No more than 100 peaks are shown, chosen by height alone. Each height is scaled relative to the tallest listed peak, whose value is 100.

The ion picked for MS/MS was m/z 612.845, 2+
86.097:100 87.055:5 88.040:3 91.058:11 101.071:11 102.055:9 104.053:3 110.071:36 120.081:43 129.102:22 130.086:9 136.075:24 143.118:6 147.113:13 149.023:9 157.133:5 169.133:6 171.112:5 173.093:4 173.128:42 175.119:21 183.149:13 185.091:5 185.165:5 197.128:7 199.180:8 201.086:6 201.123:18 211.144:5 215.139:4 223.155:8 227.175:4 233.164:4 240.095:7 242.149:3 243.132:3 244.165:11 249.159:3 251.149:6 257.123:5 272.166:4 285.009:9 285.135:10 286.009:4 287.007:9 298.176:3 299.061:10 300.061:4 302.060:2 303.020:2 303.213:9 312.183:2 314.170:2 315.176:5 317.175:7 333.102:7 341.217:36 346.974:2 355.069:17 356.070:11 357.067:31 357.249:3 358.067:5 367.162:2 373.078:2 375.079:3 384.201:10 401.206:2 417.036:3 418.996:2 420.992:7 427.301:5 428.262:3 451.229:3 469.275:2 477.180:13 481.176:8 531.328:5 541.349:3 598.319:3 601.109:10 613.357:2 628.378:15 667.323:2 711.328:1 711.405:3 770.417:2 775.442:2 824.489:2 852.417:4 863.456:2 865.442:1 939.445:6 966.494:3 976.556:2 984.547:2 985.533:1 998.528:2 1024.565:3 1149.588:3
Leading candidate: SIAELLEGAPPK
Probability correct: 0.99
Modified residues: none
Formula: C55H93N13O18
Backbone bonds with an ion: 8 of 11
Residues whose order the peaks leave open: S1-I2, A3-E4, G8-A9
Interpreted peaks: 86.10 = L/I immonium, 102.06 = E immonium, 129.10 = y1-H2O, 130.09 = y1-NH3, 147.11 = y1, 173.13 = a2, 201.12 = b2, 244.17 = y2, 314.17 = int IAE, 341.22 = y3, 401.21 = b4, 469.28 = y5, 598.32 = y6, 711.41 = y7, 824.49 = y8, 1024.57 = y10

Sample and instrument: Taxon: Schistosoma mansoni. Recorded for this sample: material: male head; time: adult, 45 days after mouse infection; sex: male. The peptides result from digestion with trypsin.